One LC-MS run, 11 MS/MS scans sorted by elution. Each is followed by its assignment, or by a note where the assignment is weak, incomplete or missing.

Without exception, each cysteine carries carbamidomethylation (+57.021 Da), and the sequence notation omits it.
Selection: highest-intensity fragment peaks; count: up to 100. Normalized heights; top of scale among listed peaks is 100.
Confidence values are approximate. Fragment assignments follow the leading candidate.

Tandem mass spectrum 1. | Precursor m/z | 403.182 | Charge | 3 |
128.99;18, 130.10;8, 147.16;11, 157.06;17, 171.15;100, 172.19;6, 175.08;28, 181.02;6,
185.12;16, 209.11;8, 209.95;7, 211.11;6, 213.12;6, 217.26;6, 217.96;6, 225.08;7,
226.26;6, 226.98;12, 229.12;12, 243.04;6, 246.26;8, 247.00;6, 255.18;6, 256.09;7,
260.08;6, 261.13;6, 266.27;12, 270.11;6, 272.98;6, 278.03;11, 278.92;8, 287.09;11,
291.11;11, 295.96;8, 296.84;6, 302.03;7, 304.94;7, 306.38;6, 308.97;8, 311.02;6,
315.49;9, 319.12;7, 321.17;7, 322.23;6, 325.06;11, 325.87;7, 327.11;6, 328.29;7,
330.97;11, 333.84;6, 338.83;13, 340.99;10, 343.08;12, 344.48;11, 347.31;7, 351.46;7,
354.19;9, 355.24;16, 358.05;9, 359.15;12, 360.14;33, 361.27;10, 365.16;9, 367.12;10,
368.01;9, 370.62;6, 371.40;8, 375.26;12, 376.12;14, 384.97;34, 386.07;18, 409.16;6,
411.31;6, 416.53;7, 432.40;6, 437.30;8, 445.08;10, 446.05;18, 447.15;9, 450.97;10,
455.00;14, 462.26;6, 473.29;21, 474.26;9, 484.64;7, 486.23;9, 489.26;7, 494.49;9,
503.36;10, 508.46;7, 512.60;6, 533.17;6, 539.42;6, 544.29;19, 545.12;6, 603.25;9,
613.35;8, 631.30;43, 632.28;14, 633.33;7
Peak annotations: 175.08 y1+ +R, 360.14 y3+ +NA, 473.29 y4+ +L, 544.29 y5+ +A, 631.30 y6+ +S, 384.97 y7++ +H, 157.06 y1-H2O+, 229.12 y2-NH3+, 319.12 b7-H3PO4++, 361.27 y3+ isotope, 545.12 y5+ isotope, 632.28 y6+ isotope
Proposed sequence: S(ph)NSAHSALNAR (about even); or SNS(ph)AHSALNAR (about even); or SNSAHS(ph)ALNAR (less likely)
Localization is not certain.
From protein: Eisosome protein SEG1 (SEG1, Q04279)

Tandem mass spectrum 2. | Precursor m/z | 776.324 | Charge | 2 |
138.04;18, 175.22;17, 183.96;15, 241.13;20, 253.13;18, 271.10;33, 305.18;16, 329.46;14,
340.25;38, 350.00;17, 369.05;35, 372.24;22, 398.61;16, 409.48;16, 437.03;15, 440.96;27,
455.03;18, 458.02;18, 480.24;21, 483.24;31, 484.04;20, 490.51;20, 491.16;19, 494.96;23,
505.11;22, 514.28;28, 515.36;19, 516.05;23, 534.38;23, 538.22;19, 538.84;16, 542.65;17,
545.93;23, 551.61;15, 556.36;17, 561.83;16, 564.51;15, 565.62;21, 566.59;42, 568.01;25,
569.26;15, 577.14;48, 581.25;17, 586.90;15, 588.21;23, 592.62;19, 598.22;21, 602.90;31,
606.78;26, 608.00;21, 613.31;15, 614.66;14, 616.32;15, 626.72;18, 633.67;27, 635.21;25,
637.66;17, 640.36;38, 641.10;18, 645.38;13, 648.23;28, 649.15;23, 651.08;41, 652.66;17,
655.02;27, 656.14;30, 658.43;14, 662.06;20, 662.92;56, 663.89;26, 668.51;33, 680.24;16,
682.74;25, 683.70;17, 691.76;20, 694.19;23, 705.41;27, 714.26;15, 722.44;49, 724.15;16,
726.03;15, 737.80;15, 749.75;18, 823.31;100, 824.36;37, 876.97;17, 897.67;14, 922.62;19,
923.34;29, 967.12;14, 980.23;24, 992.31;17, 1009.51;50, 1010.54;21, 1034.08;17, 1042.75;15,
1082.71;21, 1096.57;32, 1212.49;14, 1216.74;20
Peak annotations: 534.38 y5+, 635.21 y6+ +T, 722.44 y7+ +S, 823.31 y8+ +T, 922.62 y9+ +V, 1009.51 y10+ +S, 1096.57 y11+ +S, 613.31 b6-NH3+, 175.22 y1+ or b2+, 824.36 y8+ isotope, 1010.54 y10+ isotope
Proposed sequence: SSS(ph)NSSVTSTGQSSR (less likely); or SS(ph)SNSSVTSTGQSSR (less likely); or S(ph)SSNSSVTSTGQSSR (less likely); or SSSNS(ph)SVTSTGQSSR (less likely)
Localization is not certain.
From protein: AN1-type zinc finger protein TMC1 (TMC1, Q08422)

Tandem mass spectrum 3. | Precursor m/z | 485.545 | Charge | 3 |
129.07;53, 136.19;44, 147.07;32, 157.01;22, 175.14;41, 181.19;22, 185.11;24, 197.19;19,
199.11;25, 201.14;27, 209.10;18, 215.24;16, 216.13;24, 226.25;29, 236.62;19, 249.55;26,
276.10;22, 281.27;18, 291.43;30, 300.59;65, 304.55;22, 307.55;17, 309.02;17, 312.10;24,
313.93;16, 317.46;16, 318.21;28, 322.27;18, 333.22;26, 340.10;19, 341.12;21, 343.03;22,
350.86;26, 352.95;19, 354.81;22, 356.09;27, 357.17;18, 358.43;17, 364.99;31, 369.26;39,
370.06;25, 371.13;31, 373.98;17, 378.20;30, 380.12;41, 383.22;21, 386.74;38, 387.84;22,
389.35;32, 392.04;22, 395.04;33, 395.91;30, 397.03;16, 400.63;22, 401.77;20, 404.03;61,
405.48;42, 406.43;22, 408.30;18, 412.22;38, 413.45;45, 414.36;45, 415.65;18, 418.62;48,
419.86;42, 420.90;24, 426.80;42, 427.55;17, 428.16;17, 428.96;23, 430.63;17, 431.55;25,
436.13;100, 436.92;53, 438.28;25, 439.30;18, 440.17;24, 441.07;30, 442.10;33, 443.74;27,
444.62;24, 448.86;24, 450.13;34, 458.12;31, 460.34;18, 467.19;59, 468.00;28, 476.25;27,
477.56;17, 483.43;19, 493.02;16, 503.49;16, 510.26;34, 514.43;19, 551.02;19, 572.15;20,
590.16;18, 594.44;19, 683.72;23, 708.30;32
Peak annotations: 175.14 y1+ +R, 312.10 y2+ +H, 510.26 y4+ +PT, 708.30 y6+ +PT, 354.81 y6++, 438.28 y7++ +S(ph), 467.19 y8++ +G, 216.13 b2+ +SQ, 436.13 b4+ +YG, 136.19 immonium Y
Proposed sequence: SQYGSGS(ph)PTPTHR (about even); or SQY(ph)GSGSPTPTHR (less likely); or SQYGS(ph)GSPTPTHR (less likely)
Localization is not certain.
From protein: Uncharacterized vacuolar membrane protein YNL115C (YNL115C, P53925)

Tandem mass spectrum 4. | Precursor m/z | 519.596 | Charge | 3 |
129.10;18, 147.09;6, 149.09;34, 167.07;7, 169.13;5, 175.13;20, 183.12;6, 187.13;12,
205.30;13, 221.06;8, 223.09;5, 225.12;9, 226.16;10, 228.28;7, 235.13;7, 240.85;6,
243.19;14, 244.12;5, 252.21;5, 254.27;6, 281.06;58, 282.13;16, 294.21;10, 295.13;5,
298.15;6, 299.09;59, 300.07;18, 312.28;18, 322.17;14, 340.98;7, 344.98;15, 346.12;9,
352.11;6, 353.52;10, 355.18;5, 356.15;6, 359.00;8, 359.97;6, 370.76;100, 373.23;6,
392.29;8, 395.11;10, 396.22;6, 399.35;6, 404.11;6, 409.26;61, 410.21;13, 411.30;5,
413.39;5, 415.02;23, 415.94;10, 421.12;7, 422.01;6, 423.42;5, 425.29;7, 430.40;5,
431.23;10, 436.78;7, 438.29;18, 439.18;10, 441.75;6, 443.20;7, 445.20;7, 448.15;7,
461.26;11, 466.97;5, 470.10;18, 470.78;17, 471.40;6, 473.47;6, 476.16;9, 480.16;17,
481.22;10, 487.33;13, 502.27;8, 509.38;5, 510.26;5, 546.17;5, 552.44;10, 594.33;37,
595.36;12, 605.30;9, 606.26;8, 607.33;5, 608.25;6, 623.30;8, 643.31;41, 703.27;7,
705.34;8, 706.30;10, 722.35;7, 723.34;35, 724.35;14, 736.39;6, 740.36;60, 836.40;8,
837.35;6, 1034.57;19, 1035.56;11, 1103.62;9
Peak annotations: 175.13 y1+ +R, 409.26 y3+ +PH, 205.30 y3++, 480.16 y4+ +A, 594.33 y5+ +N, 723.34 y6+ +E, 836.40 y7+ +I, 1034.57 y9+ +PT, 722.35 y12++ +NKS(ph), 228.28 b2+ +IN, 356.15 b3+ +K, 294.21 y2-H2O+, 705.34 y6-H2O+, 706.30 y6-NH3+, 1103.62 y10-H3PO4+, 552.44 y10-H3PO4++, 425.29 b4-H3PO4+, 736.39 b7-H3PO4+, 643.31 b12-H3PO4++, 312.28 y2+ or b6-H3PO4++, 623.30 b11++ or b6-H3PO4+, 487.33 parent-H3PO4+++, 410.21 y3+ isotope, 595.36 y5+ isotope, 724.35 y6+ isotope, 1035.56 y9+ isotope
Proposed sequence: INKS(ph)PTIENAPHR (highly likely)
Monoisotopic mass: 1555.7508 Da | Explained intensity: 32% | Bond coverage: 10 of 12 | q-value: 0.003 | From protein: Uncharacterized transcriptional regulatory protein YLL054C (YLL054C, Q12244) | Residues the ladder does not order: P5-T6, P11-H12

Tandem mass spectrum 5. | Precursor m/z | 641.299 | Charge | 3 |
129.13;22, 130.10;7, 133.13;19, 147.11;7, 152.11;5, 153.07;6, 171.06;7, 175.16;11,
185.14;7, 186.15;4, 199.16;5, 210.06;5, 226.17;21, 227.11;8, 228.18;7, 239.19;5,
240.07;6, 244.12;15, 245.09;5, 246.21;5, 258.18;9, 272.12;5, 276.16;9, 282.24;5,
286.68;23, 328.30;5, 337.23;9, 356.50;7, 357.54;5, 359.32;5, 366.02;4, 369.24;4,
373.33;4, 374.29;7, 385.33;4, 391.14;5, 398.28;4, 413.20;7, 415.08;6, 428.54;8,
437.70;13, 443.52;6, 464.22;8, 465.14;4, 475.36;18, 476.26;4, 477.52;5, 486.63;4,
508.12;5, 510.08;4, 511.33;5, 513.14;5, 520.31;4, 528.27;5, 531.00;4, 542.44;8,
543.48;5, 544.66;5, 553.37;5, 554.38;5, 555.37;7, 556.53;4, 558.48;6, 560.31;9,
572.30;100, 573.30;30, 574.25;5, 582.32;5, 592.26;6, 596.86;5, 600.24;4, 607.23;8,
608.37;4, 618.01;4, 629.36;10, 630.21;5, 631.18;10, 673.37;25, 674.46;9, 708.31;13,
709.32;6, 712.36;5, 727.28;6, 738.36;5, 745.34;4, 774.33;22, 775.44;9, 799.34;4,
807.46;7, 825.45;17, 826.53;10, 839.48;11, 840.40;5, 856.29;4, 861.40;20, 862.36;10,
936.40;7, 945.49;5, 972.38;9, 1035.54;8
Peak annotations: 175.16 y1+ +R, 246.21 y2+ +A, 374.29 y3+ +Q, 475.36 y4+ +T, 572.30 y5+ +P, 286.68 y5++, 673.37 y6+ +T, 337.23 y6++, 774.33 y7+ +T, 861.40 y8+ +S, 129.13 b2++ +KQ, 745.34 b6+, 239.19 b2-H2O+, 413.20 b4-H3PO4+, 560.31 b5-H3PO4+, 727.28 b6-H2O+, 972.38 b9-H2O+, 825.45 b17-H3PO4++, 476.26 y4+ isotope, 573.30 y5+ isotope, 674.46 y6+ isotope, 775.44 y7+ isotope, 862.36 y8+ isotope
Proposed sequence: KQS(ph)SFSTGSASTTPTQAR (about even); or KQSS(ph)FSTGSASTTPTQAR (about even); or KQSSFS(ph)TGSASTTPTQAR (less likely)
Localization is not certain.
From protein: RHO1 GDP-GTP exchange protein 2 (ROM2, P51862)

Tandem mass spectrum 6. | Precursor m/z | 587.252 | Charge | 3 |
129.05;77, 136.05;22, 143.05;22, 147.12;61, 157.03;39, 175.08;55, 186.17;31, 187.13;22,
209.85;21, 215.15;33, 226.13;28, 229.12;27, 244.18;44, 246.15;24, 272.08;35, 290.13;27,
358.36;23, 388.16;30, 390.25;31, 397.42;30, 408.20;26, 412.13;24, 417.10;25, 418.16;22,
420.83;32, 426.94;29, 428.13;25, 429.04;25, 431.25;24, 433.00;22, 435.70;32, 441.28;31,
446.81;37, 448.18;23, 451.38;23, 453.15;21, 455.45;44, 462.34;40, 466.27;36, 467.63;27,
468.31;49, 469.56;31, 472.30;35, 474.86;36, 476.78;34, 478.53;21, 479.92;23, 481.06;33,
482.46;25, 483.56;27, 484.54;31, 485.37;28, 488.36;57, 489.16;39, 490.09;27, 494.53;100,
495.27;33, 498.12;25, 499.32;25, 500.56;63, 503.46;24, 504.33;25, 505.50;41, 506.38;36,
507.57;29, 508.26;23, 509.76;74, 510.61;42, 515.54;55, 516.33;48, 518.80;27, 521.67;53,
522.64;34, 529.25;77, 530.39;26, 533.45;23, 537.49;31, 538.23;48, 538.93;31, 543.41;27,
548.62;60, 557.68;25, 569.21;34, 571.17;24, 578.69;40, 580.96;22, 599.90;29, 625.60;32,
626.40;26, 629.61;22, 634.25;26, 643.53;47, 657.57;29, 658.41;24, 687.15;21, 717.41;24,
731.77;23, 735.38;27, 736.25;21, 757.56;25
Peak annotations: 244.18 y2+ +PK, 529.25 y5+ +VEG, 175.08 b2+ +SS, 290.13 b3+ +D, 503.46 b10-H3PO4++, 147.12 y1+ or a2+, 530.39 y5+ isotope
Proposed sequence: SSDSSS(ph)EDEVKVEGPK (highly likely); or SSDSS(ph)SEDEVKVEGPK (less likely)
Localization is not certain.
Monoisotopic mass: 1758.7197 Da | Explained intensity: 9% | Bond coverage: 4 of 15 | From protein: Nucleoporin NUP2 (NUP2, P32499) | Residues the ladder does not order: S4-K11, V12-G14, P15-K16

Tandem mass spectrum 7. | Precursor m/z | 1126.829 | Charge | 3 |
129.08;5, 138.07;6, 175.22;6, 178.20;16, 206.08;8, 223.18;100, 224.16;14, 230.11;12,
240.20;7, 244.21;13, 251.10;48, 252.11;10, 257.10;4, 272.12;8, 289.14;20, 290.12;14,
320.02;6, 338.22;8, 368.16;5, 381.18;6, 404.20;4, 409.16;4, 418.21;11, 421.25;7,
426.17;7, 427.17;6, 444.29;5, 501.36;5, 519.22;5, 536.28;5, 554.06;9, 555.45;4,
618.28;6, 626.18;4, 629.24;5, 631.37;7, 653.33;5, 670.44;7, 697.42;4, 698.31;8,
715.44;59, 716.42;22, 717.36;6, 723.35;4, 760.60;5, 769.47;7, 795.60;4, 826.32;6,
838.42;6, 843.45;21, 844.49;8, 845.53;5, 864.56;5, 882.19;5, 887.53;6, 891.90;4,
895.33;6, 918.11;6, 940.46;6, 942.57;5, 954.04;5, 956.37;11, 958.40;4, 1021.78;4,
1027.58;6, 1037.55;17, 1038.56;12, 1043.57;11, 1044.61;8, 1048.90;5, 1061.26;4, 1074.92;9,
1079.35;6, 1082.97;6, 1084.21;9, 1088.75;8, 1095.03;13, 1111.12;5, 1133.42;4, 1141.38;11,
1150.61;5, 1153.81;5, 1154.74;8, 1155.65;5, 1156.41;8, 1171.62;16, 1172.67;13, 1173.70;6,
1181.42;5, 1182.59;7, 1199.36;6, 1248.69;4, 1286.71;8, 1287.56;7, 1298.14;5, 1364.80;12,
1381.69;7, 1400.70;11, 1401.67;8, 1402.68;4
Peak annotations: 175.22 y1+ +R, 289.14 y2+ +N, 418.21 y3+ +E, 618.28 y5+ +TV, 715.44 y6+ +P, 843.45 y7+ +Q, 1043.57 y9+ +SL, 1171.62 y10+ +Q, 1286.71 y11+ +D, 1400.70 y12+ +N, 1141.38 y19++, 251.10 b2+ +HI, 338.22 b3+ +S, 272.12 y2-NH3+, 697.42 y6-H2O+, 421.25 b4-H2O+, 536.28 b5-H2O+, 223.18 a2+, 716.42 y6+ isotope, 844.49 y7+ isotope, 1044.61 y9+ isotope, 1172.67 y10+ isotope, 1287.56 y11+ isotope, 1401.67 y12+ isotope
Proposed sequence: HISTDFS(ph)DDDLEKEEHNDQSLQPTVENR (about even); or HIST(ph)DFSDDDLEKEEHNDQSLQPTVENR (less likely); or HIS(ph)TDFSDDDLEKEEHNDQSLQPTVENR (less likely)
Localization is not certain.
From protein: Transcription factor SPN1 (SPN1, Q06505)

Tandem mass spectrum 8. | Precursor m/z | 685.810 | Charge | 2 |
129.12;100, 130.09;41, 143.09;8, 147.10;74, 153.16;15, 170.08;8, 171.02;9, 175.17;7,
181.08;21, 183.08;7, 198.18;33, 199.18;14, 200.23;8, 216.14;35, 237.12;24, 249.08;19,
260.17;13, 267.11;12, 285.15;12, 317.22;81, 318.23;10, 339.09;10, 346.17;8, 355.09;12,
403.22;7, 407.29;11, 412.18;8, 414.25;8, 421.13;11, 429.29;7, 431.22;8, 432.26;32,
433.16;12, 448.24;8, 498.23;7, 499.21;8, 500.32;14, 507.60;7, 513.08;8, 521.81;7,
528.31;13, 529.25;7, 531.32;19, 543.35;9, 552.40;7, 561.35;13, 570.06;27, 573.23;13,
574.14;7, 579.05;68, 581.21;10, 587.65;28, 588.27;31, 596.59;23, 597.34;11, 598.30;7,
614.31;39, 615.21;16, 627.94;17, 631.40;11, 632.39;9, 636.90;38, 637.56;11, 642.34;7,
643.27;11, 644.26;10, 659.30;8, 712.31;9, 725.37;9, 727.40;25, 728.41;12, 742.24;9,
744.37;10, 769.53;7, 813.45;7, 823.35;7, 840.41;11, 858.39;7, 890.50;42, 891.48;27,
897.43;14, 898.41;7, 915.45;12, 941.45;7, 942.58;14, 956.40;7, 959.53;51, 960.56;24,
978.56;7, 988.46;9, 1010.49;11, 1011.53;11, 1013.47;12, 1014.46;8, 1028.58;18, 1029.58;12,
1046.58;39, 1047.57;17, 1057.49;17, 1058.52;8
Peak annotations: 147.10 y1+ +K, 260.17 y2+ +I, 317.22 y3+ +G, 432.26 y4+ +D, 531.32 y5+ +V, 712.31 y6+ +T(ph), 988.46 y8+ +YI, 216.14 b2+ +KS, 659.30 b5+ +S(ph)YI, 840.41 b6+ +T(ph), 129.12 y1-H2O+, 414.25 y4-H2O+, 614.31 y6-H3PO4+, 727.40 y7-H3PO4+, 890.50 y8-H3PO4+, 1057.49 y9-H3PO4+, 198.18 b2-H2O+, 285.15 b3-H3PO4+, 448.24 b4-H3PO4+, 561.35 b5-H3PO4+, 642.34 b5-NH3+, 742.24 b6-H3PO4+, 823.35 b6-NH3+, 956.40 b8-H3PO4+, 1013.47 b9-H3PO4+, 355.09 a3+, 636.90 parent-H3PO4++, 433.16 y4+ isotope, 615.21 y6-H3PO4+ isotope, 728.41 y7-H3PO4+ isotope, 891.48 y8-H3PO4+ isotope, 1014.46 b9-H3PO4+ isotope, 1058.52 y9-H3PO4+ isotope
Proposed sequence: KSS(ph)YIT(ph)VDGIK (almost certain)
Monoisotopic mass: 1369.5932 Da | Explained intensity: 45% | Bond coverage: 8 of 10 | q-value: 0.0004 | From protein: High-affinity glutamine permease (GNP1, P48813) | Residues the ladder does not order: K1-S2, Y4-I5

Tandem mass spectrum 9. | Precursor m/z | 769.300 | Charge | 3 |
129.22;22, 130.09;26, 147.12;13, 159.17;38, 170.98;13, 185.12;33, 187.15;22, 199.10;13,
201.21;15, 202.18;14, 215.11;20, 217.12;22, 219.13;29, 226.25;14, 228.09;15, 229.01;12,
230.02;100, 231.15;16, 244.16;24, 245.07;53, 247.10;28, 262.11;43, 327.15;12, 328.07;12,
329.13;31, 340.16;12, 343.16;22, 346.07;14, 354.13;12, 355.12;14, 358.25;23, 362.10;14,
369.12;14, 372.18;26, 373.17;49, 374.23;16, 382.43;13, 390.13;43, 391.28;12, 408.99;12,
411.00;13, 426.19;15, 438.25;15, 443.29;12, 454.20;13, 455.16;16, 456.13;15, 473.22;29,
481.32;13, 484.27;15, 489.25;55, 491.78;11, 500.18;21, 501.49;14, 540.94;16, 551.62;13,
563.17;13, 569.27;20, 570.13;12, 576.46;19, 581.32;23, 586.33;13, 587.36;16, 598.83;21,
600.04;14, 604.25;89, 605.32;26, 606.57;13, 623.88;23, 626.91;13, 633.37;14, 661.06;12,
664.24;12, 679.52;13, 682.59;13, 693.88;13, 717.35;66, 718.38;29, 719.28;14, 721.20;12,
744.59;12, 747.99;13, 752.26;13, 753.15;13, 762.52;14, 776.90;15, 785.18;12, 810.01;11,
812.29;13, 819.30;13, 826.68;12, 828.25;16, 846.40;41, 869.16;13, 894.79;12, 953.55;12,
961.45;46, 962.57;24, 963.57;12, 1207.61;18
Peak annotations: 147.12 y1+ +K, 262.11 y2+ +D, 390.13 y3+ +Q, 489.25 y4+ +V, 604.25 y5+ +D, 717.35 y6+ +I, 846.40 y7+ +E, 961.45 y8+ +D, 481.32 y8++, 776.90 y13++, 230.02 b2+ +DN, 329.13 b3+ +V, 500.18 b5+ +GN, 869.16 b8+ +SS(ph)D, 130.09 y1-NH3+, 372.18 y3-H2O+, 373.17 y3-NH3+, 369.12 b4-NH3+, 245.07 y4++ or y2-NH3+, 374.23 y3-NH3+ isotope, 391.28 y3+ isotope, 605.32 y5+ isotope, 718.38 y6+ isotope, 962.57 y8+ isotope
Proposed sequence: DNVGNSS(ph)DTEDMDEIDVQDK (about even); or DNVGNS(ph)SDTEDMDEIDVQDK (about even); or DNVGNSSDT(ph)EDMDEIDVQDK (less likely)
Localization is not certain.
From protein: Nucleus-vacuole junction protein 2 (NVJ2, Q06833)

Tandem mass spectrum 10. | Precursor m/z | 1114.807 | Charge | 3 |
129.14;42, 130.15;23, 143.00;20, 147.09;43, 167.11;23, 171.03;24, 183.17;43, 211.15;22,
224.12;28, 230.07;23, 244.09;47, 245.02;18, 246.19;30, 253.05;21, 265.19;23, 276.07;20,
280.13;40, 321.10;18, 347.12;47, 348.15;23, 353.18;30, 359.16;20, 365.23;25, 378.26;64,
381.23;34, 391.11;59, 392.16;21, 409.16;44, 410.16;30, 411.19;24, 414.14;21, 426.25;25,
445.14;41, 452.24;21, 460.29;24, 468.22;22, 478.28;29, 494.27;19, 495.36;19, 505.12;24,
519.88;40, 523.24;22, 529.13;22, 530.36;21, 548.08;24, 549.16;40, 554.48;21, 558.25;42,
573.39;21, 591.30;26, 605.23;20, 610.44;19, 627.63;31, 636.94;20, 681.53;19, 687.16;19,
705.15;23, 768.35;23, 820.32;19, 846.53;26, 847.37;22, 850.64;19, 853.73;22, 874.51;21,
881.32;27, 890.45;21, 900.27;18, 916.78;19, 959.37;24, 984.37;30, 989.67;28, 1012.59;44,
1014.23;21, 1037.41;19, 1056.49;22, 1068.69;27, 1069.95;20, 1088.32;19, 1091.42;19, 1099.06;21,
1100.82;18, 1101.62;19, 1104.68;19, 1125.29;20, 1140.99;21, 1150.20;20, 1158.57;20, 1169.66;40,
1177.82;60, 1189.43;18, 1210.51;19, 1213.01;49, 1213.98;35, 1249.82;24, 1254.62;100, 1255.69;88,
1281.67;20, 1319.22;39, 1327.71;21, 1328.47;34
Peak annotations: 147.09 y1+ +K, 246.19 y2+ +V, 347.12 y3+ +T, 494.27 y4+ +F, 768.35 y6+ +NC, 1056.49 y8+ +CQ, 1254.62 y10+ +PT, 984.37 y16++, 1177.82 y20++, 1213.01 y21++ +A, 1327.71 y24++ +SAA, 211.15 b2+ +LP, 378.26 b3+ +S(ph), 129.14 y1-H2O+, 280.13 b3-H3PO4+, 478.28 b5-H3PO4+, 558.25 b5-H2O+, 591.30 b6-H3PO4+, 183.17 a2+, 1255.69 y10+ isotope
Proposed sequence: LPS(ph)PTLSAAAGVDDCDGEDHPTCQNCFTVK (almost certain)
Monoisotopic mass: 3341.3676 Da | Explained intensity: 30% | Bond coverage: 13 of 29 | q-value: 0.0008 | From protein: Nitrogen regulatory protein DAL80 (DAL80, P26343) | Residues the ladder does not order: L1-P2, P4-L6, S7-A9, G11-D14, C15-H20, P21-T22, C23-Q24, N25-C26

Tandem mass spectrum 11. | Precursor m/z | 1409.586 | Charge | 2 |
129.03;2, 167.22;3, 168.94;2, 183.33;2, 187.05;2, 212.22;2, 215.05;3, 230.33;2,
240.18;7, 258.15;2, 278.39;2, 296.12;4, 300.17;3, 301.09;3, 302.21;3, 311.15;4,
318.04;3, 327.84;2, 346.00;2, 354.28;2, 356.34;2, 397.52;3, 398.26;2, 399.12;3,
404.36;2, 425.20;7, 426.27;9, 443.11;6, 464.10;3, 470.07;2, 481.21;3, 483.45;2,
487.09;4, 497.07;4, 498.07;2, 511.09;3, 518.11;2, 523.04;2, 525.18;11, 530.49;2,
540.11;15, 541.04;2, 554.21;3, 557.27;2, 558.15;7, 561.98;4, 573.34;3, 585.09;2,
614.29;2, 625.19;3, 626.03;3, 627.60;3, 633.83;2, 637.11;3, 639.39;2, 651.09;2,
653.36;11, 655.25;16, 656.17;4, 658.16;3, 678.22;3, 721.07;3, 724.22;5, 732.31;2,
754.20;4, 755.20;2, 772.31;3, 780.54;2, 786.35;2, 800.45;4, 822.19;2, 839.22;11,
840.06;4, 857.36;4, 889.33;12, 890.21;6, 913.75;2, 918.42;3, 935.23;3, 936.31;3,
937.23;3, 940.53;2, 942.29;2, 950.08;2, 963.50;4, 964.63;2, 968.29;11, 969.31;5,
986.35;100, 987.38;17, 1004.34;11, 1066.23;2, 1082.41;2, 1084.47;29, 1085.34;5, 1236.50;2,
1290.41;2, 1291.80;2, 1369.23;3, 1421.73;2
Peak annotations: 1084.47 y9+, 215.05 b2+ +DV, 772.31 b7+, 1082.41 b9+ +YF, 889.33 y8-H3PO4+, 986.35 y9-H3PO4+, 625.19 b6-H2O+, 918.42 b8-NH3+, 258.15 a3+
Proposed sequence: DVANDQEYFKPAAWVPPTEDDS(ph)DE (about even); or DVANDQEYFKPAAWVPPT(ph)EDDSDE (less likely)
Localization is not certain.
From protein: Diphthine methyl ester synthase (DPH5, P32469)

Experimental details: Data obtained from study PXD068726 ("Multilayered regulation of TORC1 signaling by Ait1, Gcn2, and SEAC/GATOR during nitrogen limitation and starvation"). Sample organism: Saccharomyces cerevisiae. Peptides were generated by digestion with trypsin. Data were collected on Orbitrap Fusion Lumos. Fragments were measured at unit resolution, so match them within 0.5 m/z.